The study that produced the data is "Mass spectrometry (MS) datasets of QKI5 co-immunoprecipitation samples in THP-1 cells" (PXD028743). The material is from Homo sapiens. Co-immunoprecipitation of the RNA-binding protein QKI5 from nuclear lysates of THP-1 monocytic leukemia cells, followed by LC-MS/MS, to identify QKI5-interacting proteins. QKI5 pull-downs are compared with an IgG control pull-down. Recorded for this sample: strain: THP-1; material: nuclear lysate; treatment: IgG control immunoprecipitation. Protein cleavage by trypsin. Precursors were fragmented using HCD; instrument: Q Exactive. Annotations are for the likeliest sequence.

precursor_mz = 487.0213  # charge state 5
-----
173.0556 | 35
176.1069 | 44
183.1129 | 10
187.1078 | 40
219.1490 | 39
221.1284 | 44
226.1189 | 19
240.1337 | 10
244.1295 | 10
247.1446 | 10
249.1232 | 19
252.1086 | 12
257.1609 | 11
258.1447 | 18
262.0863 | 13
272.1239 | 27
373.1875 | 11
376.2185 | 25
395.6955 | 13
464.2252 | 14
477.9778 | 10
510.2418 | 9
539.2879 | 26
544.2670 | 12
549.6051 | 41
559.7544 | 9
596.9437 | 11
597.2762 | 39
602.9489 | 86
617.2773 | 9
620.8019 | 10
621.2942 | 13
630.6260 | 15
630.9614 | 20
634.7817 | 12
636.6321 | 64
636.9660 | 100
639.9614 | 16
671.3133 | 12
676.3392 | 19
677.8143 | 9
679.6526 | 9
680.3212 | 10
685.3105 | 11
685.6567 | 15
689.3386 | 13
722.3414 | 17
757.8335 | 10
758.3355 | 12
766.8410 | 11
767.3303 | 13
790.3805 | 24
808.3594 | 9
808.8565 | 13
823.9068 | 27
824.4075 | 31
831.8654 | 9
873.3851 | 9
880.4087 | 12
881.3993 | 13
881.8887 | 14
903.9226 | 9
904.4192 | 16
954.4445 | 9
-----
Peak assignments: 376.2185: y3 +TQK | 539.2879: y4 +Y | 676.3392: y5 +H | 226.1189: y5^3+ | 790.3805: y6 +N | 395.6955: y6^2+ | 464.2252: y7^2+ +H | 620.8019: y10^2+ +EAL | 689.3386: y11^2+ +H | 173.0556: b2 +GD | 272.1239: b3 +V | 257.1609: y2-H2O | 258.1447: y2-NH3 | 680.3212: y11-H2O^2+ | 823.9068: y13-H2O^2+ | 244.1295: a3 | 824.4075: y13-H2O^2+ isotope
What it could be:
#1 GDVFTC[Carbamidomethyl]SVM[Carbamidomethyl]HEALHNHYTQK | very low
#2 GDVFTC[Carbamidomethyl]SVMH[Carbamidomethyl]EALHNHYTQK | very low
The doubt is over which residue is modified.
Neutral mass: 2430.070 Da